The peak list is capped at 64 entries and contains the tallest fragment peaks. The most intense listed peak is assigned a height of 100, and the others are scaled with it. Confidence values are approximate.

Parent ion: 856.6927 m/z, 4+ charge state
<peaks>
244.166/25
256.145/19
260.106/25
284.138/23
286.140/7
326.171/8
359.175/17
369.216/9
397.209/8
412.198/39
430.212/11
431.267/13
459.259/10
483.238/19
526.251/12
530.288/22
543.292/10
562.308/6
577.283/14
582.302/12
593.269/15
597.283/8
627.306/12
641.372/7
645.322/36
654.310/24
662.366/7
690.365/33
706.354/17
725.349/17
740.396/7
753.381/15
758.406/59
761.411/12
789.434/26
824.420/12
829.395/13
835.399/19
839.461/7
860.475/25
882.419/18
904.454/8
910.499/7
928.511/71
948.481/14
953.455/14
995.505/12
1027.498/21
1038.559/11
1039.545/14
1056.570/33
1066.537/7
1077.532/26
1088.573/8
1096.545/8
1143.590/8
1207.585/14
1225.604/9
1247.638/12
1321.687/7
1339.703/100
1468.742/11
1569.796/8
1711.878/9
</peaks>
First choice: MQVAFLVAPEGIEQVELTEPWQAVIDAGGTPK [0.99]
Formula: C155H243N37O48S
Theoretical neutral mass: 3422.7432 Da
Precursor error: -0.4 ppm
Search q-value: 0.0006
Protein: Cysteine protease YraA (yraA1, A0ABY3YVX8)
Position in protein: 1-32
Taxon: Streptomyces rimosus
Marked peaks: 244.166 -> y2; 256.145 -> PW-CO internal; 260.106 -> b2; 284.138 -> PW internal; 359.175 -> b3; 397.209 -> VAPE internal; 412.198 -> b4-H2O; 430.212 -> b4; 431.267 -> VAFL internal; 459.259 -> y5; 483.238 -> PWQA internal; 526.251 -> PEGIE internal; 577.283 -> b5; 582.302 -> PWQAV internal; 627.306 -> y7-H2O; 645.322 -> y7; 654.310 -> PEGIEQ internal; 662.366 -> a6; 690.365 -> b6; 740.396 -> y8-H2O; 758.406 -> y8; 789.434 -> b7; 839.461 -> y9-H2O; 860.475 -> b8; 910.499 -> y10-H2O; 928.511 -> y10; 1038.559 -> y11-H2O; 1039.545 -> y11-NH3; 1056.570 -> y11; 1143.590 -> b11; 1321.687 -> y13-H2O; 1339.703 -> y13; 1468.742 -> y14; 1569.796 -> y15

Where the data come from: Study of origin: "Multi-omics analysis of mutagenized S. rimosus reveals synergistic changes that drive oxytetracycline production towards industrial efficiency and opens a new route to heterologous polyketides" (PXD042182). The analysed material came from Streptomyces rimosus subsp. rimosus. Conditions of this sample: material: cells. The protease here was trypsin. MS/MS acquired on Q Exactive HF. Note that fragments of known charge are reported as if singly charged.